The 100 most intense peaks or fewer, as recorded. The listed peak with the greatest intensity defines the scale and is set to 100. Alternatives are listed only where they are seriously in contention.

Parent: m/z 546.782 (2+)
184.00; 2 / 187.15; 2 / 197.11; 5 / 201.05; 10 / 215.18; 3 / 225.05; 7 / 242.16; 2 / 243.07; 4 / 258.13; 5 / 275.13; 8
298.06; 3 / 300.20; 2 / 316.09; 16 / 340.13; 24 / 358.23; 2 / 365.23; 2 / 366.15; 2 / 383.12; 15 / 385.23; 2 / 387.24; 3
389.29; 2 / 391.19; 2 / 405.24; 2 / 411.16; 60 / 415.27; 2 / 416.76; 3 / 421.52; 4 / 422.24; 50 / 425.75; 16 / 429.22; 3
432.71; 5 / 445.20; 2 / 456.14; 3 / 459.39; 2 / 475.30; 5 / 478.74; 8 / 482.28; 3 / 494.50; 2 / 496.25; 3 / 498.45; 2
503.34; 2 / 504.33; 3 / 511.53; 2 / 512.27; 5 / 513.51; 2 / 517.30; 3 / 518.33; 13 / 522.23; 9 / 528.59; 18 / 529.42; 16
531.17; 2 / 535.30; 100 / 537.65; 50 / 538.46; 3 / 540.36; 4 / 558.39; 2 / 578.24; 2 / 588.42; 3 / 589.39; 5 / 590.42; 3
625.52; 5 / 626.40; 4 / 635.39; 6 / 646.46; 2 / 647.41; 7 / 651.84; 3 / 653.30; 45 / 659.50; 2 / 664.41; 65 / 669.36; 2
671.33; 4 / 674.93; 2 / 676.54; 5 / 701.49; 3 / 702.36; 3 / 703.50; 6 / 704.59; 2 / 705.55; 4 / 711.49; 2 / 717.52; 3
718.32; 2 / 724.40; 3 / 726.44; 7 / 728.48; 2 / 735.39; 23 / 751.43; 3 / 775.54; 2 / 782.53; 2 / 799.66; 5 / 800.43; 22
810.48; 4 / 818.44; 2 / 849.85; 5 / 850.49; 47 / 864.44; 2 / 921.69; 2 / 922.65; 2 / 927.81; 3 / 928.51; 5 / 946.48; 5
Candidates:
- ELDAELFQK | 99%
Modifications: none
Elemental formula: C49H77N11O17
Backbone bonds with an ion: 6 of 8
Protein match: Transcriptional regulatory protein MalR (malR, O05251)
Location: 135-143
Species: Bacillus subtilis
Measured neutral mass: 1091.549 Da
Residues whose order the peaks leave open: E1-L2, Q8-K9
Fragment annotation: 275.13 -> y2, 422.24 -> y3, 535.30 -> y4, 664.41 -> y5, 735.39 -> y6, 850.49 -> y7, 425.75 -> y7²⁺, 243.07 -> b2, 358.23 -> b3, 429.22 -> b4, 671.33 -> b6, 818.44 -> b7, 258.13 -> y2-NH3, 405.24 -> y3-NH3, 518.33 -> y4-NH3, 225.05 -> b2-H2O, 340.13 -> b3-H2O, 411.16 -> b4-H2O, 653.30 -> b6-H2O, 800.43 -> b7-H2O, 928.51 -> b8-H2O, 215.18 -> a2, 537.65 -> p-H2O²⁺

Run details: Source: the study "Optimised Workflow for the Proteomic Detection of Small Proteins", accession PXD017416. Material from Bacillus subtilis subsp. subtilis str. 168 was analysed. Sample details: strain: 168 trp+; material: cells; extract: trypsin digest; method: LTQ Orbitrap Elite, CID. The proteins underwent trypsin digestion. MS/MS fragmentation: CID. Fragment masses are of low resolution, good to about 0.5 m/z.